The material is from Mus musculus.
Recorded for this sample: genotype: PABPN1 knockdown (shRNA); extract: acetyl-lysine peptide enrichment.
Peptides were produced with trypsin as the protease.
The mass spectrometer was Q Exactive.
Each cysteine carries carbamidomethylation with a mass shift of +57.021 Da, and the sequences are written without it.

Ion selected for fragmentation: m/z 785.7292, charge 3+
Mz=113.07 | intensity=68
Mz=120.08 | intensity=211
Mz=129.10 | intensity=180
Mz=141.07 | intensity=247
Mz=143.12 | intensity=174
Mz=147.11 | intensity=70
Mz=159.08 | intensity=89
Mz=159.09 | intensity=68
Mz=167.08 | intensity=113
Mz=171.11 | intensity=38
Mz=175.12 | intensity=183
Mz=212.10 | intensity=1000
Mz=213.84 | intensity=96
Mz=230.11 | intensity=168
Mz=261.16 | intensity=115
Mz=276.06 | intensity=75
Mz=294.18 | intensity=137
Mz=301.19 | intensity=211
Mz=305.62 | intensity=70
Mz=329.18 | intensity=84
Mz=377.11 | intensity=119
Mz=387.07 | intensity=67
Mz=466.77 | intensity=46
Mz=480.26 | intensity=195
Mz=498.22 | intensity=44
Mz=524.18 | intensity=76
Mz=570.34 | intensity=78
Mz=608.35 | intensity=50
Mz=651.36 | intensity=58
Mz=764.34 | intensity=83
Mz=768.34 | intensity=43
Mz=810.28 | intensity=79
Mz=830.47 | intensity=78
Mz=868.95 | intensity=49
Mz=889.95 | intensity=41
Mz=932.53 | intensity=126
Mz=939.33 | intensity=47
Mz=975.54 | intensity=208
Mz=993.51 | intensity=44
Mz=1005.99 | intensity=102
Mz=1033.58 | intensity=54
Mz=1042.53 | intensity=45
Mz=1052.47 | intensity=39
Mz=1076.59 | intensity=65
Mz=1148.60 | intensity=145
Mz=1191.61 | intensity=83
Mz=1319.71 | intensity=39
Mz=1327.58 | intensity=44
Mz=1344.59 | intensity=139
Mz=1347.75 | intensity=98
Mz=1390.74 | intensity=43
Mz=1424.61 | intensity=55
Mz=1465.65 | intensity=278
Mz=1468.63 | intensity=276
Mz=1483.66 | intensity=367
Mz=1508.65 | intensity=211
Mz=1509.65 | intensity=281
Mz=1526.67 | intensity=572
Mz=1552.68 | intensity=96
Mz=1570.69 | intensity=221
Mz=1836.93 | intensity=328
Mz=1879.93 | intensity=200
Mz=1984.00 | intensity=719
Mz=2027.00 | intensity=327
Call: GTAVFTCDIAK[Carbamyl]DTPNIKWFK 80%
Precursor neutral mass: 2354.166 Da
Assigned peaks: 120.08 immonium F | 129.10 y1-H2O | 141.07 b2-H2O | 147.11 y1 | 159.08 b2 | 159.09 immonium W | 212.10 b3-H2O | 230.11 b3 | 294.18 y2 | 301.19 a4 | 329.18 b4 | 377.11 internal TCD | 466.77 y7 2+ | 480.26 y3 | 524.18 internal FTCD | 608.35 y4 | 889.95 y14 2+ | 932.53 y7 | 1033.58 y8 | 1148.60 y9 | 1319.71 y10 | 1390.74 y11 | 1879.93 y15 | 2027.00 y16